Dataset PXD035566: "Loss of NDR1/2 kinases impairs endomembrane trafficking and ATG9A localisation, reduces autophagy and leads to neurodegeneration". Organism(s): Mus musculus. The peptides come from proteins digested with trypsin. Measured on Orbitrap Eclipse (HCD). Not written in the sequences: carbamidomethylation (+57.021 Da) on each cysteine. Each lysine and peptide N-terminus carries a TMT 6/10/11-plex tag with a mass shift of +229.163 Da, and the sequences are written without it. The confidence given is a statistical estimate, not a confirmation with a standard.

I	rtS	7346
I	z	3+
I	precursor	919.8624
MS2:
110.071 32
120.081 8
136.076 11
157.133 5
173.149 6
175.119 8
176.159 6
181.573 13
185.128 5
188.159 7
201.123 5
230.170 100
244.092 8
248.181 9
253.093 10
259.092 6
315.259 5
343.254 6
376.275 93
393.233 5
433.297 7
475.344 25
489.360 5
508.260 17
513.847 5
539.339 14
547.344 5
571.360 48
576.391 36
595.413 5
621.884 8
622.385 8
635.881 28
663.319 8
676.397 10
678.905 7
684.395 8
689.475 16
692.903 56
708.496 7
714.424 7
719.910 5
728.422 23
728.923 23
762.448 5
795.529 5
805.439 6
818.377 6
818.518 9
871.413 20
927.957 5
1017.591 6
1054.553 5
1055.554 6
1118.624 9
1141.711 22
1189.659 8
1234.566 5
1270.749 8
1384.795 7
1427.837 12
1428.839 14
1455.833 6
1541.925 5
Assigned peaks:
376.275 y1 +K
475.344 y2 +V
576.391 y3 +T
689.475 y4 +L
818.518 y5 +E
1118.624 y8 +GNE
1189.659 y9 +A
343.254 b1 +I
513.847 b7++
1141.711 b8 +D
571.360 b8++
1270.749 b9 +E
635.881 b9++
1384.795 b10 +N
692.903 b10++
1455.833 b11 +A
728.422 b11++
595.413 b3-NH3
708.496 b4-NH3
795.529 b5-NH3
684.395 b10-NH3++
719.910 b11-NH3++
315.259 a1
1427.837 a11
157.133 internal-AL-CO
185.128 internal-AL
201.123 internal-IS
244.092 internal-EN
259.092 internal-EE
230.170 cleaved tag
728.923 b11++ isotope
1428.839 a11 isotope
Peptide candidates:
* IRLISLTDENALAGNEELTVK: high, 99%
PTMs: only the fixed ones
Calculated mass: 2756.5690 Da
Precursor mass error: -1.3 ppm
Share of listed intensity explained: 69%
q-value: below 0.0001
Source protein: Endoplasmin (Hsp90b1, P08113)
Location: 115-135
Protein's organism: Mus musculus
Residues whose order the peaks leave open: R2-T7, G14-E16